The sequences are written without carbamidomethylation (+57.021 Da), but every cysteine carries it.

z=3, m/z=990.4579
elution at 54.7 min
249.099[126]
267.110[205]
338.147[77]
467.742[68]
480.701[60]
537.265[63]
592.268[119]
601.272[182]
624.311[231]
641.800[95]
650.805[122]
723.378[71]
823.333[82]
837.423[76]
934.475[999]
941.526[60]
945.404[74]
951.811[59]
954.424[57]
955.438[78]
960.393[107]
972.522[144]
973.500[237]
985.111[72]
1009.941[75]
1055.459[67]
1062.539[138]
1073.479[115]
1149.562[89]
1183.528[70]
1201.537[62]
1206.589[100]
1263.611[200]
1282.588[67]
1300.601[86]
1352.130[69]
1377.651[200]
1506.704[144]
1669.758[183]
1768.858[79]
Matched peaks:
y_5 624.311
y_6 +V 723.378
y_7 +N 837.423
y_8 +P 934.475
y_8^2 467.742
y_9 +Q 1062.539
y_10 +S 1149.562
y_11 +G 1206.589
y_12 +G 1263.611
y_13 +N 1377.651
y_14 +E 1506.704
y_15 +Y 1669.758
y_24^2 1352.130
b_2 +EH 267.110
b_3 +A 338.147
b_7 823.333
b_8 +H 960.393
b_8^2 480.701
b_9 +I 1073.479
b_10 +Q 1201.537
b_10^2 601.272
b_11 +V 1300.601
b_11^2 650.805
b_17^2 954.424
b_2-H2O 249.099
b_9-H2O 1055.459
b_10-H2O 1183.528
b_10-H2O^2 592.268
b_11-H2O 1282.588
b_11-H2O^2 641.800
b_17-H2O^2 945.404
b_18-NH3^2 1009.941
Ranking:
1. EHANDQQHIQVYENGGSQPNVSSQFR	99%
Formula: C124H185N41O45
Calculated mass: 2968.3448 Da
Matched intensity: 85%
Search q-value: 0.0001
Taxon: Homo sapiens
Observed mass: 2968.352 Da
Order not fixed by the main ion series: E1-H2, N4-Q7, S22-R26

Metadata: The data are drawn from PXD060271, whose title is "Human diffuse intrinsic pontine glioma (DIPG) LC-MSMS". Material from Homo sapiens was analysed. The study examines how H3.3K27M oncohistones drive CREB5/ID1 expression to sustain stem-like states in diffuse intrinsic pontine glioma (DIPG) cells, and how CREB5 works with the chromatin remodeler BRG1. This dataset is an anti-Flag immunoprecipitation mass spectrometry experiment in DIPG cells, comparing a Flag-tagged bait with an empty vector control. Conditions of this sample: material: cells; extract: anti-Flag immunoprecipitation. For digestion, trypsin was used. Fragmentation was carried out by HCD, with Q Exactive HF as the instrument.